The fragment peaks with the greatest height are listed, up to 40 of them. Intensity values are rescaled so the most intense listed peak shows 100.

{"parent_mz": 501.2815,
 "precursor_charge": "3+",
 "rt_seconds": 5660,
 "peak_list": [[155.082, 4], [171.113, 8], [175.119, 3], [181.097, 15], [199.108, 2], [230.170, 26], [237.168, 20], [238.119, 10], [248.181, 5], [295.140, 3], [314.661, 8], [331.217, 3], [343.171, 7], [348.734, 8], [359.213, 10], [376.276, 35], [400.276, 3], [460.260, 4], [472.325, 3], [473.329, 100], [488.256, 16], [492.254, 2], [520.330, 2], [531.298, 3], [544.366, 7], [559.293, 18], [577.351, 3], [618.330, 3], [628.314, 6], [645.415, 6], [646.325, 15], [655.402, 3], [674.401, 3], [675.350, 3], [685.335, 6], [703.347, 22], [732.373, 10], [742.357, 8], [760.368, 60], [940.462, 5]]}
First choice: (tmt)-EEASGGPTAPK(tmt) - firm
Modified residues: a TMT 6/10/11-plex tag on the N-terminus and a TMT 6/10/11-plex tag on K11; Molecular formula: C59[13C]8H110N14[15N]2O22; Bond coverage: 10 of 10; Protein's organism: Homo sapiens; Peptide ends: one end was not made by the enzyme
Ion assignments: {"155.082": "int(GP)", "171.113": "int(PT-CO)", "181.097": "int(PT-H2O)", "199.108": "int(PT)", "230.170": "tag ion", "237.168": "y2²⁺", "331.217": "a1", "359.213": "b1", "376.276": "y1", "460.260": "a2", "473.329": "y2", "488.256": "b2", "531.298": "a3", "544.366": "y3", "559.293": "b3", "618.330": "a4", "628.314": "b4-H2O", "645.415": "y4", "646.325": "b4", "675.350": "a5", "685.335": "b5-H2O", "703.347": "b5", "732.373": "a6", "742.357": "b6-H2O", "760.368": "b6", "940.462": "b8-H2O"}

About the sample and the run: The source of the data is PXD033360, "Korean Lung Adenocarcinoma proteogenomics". The sample was obtained from Homo sapiens. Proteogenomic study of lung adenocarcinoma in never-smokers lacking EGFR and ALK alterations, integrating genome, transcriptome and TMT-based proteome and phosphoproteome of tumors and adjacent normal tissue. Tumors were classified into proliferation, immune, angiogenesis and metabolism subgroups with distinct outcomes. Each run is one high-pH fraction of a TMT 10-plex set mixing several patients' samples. The sample: material: lung tissue; clinical group: never-smoker lung adenocarcinoma without EGFR or ALK alteration; extract: tryptic peptides, high-pH reversed-phase fraction, global proteome; fraction: 18. The sample was digested using trypsin. Instrument: Q Exactive, HCD.